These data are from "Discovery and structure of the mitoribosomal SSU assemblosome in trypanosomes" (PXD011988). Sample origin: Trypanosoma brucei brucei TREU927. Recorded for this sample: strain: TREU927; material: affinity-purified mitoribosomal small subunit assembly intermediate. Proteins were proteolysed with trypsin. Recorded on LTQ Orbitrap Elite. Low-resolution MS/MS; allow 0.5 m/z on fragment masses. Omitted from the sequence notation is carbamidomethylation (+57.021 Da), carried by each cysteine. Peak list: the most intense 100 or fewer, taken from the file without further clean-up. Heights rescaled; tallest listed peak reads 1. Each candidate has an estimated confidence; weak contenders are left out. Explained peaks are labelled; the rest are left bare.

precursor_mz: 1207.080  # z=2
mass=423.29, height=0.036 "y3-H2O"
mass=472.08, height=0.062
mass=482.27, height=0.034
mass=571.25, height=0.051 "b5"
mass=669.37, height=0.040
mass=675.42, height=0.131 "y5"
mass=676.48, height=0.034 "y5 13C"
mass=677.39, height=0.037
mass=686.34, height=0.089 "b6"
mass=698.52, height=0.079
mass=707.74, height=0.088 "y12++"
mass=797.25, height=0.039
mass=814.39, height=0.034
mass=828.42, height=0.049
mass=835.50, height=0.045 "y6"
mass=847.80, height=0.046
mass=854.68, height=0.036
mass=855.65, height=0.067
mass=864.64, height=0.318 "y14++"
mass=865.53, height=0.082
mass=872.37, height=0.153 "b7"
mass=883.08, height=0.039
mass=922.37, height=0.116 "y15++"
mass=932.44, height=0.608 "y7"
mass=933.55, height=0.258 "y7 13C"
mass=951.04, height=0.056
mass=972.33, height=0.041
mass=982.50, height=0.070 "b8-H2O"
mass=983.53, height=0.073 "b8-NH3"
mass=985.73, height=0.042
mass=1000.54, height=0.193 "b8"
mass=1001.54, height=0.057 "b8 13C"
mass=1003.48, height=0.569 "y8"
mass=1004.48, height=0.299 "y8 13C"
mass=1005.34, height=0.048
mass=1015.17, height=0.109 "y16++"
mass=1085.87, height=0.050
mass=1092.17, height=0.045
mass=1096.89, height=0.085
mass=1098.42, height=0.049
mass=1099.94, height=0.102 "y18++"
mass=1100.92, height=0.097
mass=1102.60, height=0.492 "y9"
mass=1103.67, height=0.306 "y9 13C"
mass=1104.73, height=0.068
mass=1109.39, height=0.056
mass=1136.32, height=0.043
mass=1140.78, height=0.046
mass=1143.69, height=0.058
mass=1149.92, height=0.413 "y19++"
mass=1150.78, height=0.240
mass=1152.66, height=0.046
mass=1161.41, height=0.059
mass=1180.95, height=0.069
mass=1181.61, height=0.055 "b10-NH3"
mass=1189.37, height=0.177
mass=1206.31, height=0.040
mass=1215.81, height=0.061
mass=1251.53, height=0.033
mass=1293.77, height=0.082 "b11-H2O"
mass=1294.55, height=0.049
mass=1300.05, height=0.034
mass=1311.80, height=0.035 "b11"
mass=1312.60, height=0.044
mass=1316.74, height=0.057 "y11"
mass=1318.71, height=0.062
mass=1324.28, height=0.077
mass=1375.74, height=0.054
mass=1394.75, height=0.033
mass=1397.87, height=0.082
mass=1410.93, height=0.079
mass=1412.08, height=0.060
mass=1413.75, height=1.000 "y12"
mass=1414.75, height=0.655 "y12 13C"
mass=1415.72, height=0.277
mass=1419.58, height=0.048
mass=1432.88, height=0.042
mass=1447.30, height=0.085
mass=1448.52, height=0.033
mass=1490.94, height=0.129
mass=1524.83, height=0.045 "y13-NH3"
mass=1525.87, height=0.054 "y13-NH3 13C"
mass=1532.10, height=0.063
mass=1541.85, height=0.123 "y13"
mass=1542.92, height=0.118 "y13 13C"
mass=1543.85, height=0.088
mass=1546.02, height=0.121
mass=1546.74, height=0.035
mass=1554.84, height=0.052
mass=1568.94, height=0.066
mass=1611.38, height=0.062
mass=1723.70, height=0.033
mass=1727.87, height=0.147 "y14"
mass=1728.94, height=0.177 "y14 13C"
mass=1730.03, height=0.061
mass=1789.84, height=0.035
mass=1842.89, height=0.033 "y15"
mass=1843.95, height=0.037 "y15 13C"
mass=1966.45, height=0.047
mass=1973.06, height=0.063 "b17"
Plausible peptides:
  DVGLWDWQPTIVAPCPHEHR	0.99
Mods: only the fixed ones
Molecular formula: C109H157N31O30S
Monoisotopic mass: 2412.1433 Da
Source protein: Methyltransferase (Tb11.02.2710, Q385R2)
Precursor neutral mass: 2412.145 Da